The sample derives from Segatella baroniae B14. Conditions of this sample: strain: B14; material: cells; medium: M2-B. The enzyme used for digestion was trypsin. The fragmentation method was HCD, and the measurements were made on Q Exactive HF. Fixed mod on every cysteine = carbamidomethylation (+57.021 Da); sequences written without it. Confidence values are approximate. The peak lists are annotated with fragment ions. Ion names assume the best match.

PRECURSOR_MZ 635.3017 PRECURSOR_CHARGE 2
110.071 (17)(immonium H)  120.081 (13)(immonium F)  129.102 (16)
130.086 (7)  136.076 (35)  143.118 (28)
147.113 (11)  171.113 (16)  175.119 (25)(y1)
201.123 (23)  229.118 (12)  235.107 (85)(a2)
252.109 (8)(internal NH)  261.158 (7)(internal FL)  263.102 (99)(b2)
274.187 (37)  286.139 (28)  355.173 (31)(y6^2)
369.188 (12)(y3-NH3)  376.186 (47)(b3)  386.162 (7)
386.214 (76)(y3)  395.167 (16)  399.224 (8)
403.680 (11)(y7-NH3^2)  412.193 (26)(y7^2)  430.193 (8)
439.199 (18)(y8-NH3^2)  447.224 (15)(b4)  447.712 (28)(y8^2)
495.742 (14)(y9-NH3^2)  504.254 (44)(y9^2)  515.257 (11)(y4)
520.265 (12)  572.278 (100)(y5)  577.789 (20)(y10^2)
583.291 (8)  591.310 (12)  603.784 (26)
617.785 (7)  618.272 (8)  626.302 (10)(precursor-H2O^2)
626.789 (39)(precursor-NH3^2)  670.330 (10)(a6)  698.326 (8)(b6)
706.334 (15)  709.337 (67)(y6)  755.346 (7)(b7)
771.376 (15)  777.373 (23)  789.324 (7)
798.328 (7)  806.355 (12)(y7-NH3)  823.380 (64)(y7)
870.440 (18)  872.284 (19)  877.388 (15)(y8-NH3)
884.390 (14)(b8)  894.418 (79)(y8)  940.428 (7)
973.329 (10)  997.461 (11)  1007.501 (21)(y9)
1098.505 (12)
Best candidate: DFLANHGEPNR
Posterior probability: 0.99
Modifications: none; Elemental formula: C54H80N18O18; Explained intensity: 69%; Cleavages seen: 9 of 10; Measured neutral mass: 1268.589 Da; Order taken from the database: P9-N10
Probable second peptide in the scan: DLGIVSTHNANK, 2+, precursor 634.83. Ions: y1 147.113, b2 229.118, b3 286.139, b4 399.224, y5 583.291, y7 771.376, y8 870.440